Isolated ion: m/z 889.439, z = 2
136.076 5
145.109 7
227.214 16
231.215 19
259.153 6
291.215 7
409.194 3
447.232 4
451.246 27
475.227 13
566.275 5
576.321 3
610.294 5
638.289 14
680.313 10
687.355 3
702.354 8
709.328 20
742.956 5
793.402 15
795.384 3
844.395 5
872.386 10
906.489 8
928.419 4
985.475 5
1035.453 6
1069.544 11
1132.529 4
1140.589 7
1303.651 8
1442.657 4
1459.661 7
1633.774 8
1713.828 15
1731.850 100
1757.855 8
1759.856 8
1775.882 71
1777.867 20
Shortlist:
#1 (itraq4)-NSEYAYILNDC(cam)K(itraq4) (confident)
Mods: an iTRAQ 4-plex tag on the N-terminus, carbamidomethylation on C11 and an iTRAQ 4-plex tag on K12; Elemental formula: C72[13C]6H120N18[15N]2O25S; Theoretical neutral mass: 1776.8596 Da; Intensity explained: 42%; Backbone bonds with an ion: 10 of 11; Observed mass: 1776.863 Da; Order taken from the database: S2-E3
Peak assignments: immonium Y = 136.08; cleaved tag = 145.11; b1 = 259.15; y1 = 291.22; a3 = 447.23; y2 = 451.25; b3 = 475.23; y3 = 566.28; a4 = 610.29; b4 = 638.29; y4 = 680.31; b5 = 709.33; y5 = 793.40; a6 = 844.40; b6 = 872.39; y6 = 906.49; b7 = 985.48; y7 = 1069.54; y8 = 1140.59; y9 = 1303.65; precursor = 1777.87

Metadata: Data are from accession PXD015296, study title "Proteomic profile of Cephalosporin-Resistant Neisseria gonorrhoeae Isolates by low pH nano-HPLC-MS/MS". The material is from Neisseria gonorrhoeae. Experimental condition: material: cells; medium: GC agar; time: 20 h growth; extract: whole-cell lysate, tryptic peptides; itraq channels: reference strain ATCC 49226 (114) and three cephalosporin-resistant clinical isolates (115, 116, 117). The digestion used trypsin. MS/MS acquired on Q Exactive.